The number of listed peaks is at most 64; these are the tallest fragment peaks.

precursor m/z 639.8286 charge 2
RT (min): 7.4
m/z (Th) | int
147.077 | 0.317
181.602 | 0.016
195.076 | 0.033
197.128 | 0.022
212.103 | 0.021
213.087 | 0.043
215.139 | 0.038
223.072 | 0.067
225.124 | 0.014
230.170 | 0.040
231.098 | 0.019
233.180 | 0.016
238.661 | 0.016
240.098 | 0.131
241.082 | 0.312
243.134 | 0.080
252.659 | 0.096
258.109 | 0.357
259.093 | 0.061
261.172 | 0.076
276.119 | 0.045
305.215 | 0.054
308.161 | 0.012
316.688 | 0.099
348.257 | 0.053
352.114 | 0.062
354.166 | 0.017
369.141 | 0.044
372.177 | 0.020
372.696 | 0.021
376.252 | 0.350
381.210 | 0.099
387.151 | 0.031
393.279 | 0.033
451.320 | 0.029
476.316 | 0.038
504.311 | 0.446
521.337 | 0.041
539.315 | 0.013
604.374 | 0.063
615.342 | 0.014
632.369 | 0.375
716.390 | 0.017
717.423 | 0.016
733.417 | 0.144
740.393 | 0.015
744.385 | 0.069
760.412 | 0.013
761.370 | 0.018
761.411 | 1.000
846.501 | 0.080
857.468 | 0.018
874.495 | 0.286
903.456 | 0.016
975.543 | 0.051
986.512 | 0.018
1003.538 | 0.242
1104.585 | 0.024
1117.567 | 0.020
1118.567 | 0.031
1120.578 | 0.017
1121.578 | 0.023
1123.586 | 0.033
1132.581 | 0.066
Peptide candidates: {"(tmtpro)-AQQELEEQ": "near certain"}
Mods: a TMTpro tag on the N-terminus
Formula: C47[13C]7H88N12[15N]2O21
Theoretical neutral mass: 1277.6424 Da
Precursor mass error: +0.2 ppm
Species: Mus musculus
Neutral mass: 1277.643 Da
Specificity: one end was not made by the enzyme
Residues whose order the peaks leave open: none
Annotated peaks:
* 147.077 = y1
* 215.139 = int(EL-28)
* 225.124 = int(EL-18)
* 243.134 = int(EL)
* 258.109 = y2-18
* 259.093 = y2-17
* 276.119 = y2
* 305.215 = cleaved tag
* 348.257 = a1
* 354.166 = int(ELE-18)
* 372.177 = int(ELE)
* 376.252 = b1
* 387.151 = y3-18
* 476.316 = a2
* 504.311 = b2
* 604.374 = a3
* 615.342 = b3-17
* 632.369 = b3
* 733.417 = a4
* 744.385 = b4-17
* 761.411 = b4
* 846.501 = a5
* 857.468 = b5-17
* 874.495 = b5
* 975.543 = a6
* 986.512 = b6-17
* 1003.538 = b6
* 1104.585 = a7
* 1132.581 = b7

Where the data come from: Taxonomy: Mus musculus. The study develops a luminescence-based high-throughput assay for GLUT4 translocation and identifies a small-molecule insulin sensitizer that acts through Unc119 proteins, independently of PPAR. Proteomics samples were TMTpro 16-plex labelled, pooled and fractionated, so each run holds a mix of conditions. Proteins were proteolysed with trypsin. Acquisition: HCD on Orbitrap Eclipse.